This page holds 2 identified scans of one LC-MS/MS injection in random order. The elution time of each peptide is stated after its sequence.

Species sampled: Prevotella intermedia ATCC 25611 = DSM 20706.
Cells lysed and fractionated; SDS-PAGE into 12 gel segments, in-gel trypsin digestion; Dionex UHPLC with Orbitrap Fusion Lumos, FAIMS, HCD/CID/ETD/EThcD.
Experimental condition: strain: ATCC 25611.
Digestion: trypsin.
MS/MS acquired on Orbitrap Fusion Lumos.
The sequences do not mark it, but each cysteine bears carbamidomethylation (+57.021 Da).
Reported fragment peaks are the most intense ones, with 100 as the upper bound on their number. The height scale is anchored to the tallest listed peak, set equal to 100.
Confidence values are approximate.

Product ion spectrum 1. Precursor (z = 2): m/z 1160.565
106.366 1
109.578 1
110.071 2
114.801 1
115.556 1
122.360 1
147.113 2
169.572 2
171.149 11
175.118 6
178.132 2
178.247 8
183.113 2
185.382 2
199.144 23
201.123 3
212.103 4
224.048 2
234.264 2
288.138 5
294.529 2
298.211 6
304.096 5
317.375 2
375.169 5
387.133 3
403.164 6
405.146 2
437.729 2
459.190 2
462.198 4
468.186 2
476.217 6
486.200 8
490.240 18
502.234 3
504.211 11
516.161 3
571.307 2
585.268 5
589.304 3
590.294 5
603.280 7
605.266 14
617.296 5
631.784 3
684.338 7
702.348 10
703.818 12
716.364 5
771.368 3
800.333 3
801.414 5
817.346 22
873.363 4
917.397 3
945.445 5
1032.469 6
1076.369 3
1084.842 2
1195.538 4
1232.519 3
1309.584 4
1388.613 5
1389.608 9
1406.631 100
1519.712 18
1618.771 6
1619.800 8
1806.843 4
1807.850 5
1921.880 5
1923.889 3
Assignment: VVVTN[Deamidated]GMVIPNYSKPDDWER - 98%
Fragment annotation: a2 (171.149) | y1 (175.118) | internal VT-H2O (183.113) | b2 (199.144) | internal VT (201.123) | internal PN (212.103) | internal GMV (288.138) | b3 (298.211) | internal N[Deamidated]GM (304.096) | internal N[Deamidated]GMV (403.164) | internal TN[Deamidated]GM (405.146) | internal PNYS (462.198) | y3 (490.240) | b6 (571.307) | internal PNYSK (590.294) | y4 (605.266) | b7-H2O (684.338) | b7 (702.348) | y11++ (703.818) | b8 (801.414) | y6 (817.346) | y7 (945.445) | y8 (1032.469) | y9 (1195.538) | y10 (1309.584) | y11-H2O (1388.613) | y11-NH3 (1389.608) | y11 (1406.631) | y12 (1519.712) | y13 (1618.771) | y15 (1806.843) | y15 isotope (1807.850) | y16 (1921.880)
tR = 43.4 min

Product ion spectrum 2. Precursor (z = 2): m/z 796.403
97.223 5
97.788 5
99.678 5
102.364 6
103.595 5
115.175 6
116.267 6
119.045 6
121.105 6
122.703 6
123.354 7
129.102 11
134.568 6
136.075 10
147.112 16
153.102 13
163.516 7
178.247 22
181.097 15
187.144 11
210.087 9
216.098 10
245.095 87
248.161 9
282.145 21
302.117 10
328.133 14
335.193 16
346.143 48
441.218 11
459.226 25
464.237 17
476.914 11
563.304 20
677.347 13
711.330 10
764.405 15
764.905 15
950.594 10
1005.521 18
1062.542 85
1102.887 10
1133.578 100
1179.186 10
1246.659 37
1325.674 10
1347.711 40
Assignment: PM[Oxidation]TIAGGGTLNVESTK - 90%; alternatively P[Oxidation]MTIAGGGTLNVESTK - 10%
Fragment annotation (best match): y1-H2O (129.102) | y1 (147.112) | b2-CH4SO (181.097) | internal GGT (216.098) | b2 (245.095) | y2 (248.161) | b3-CH4SO (282.145) | b3-H2O (328.133) | y3 (335.193) | b3 (346.143) | b4-H2O (441.218) | b4 (459.226) | y4 (464.237) | y5 (563.304) | y6 (677.347) | precursor-CH4SO++ (764.405) | precursor-CH4SO++ isotope (764.905) | y10 (1005.521) | y11 (1062.542) | y12 (1133.578) | y13 (1246.659) | y14 (1347.711)
tR = 31.4 min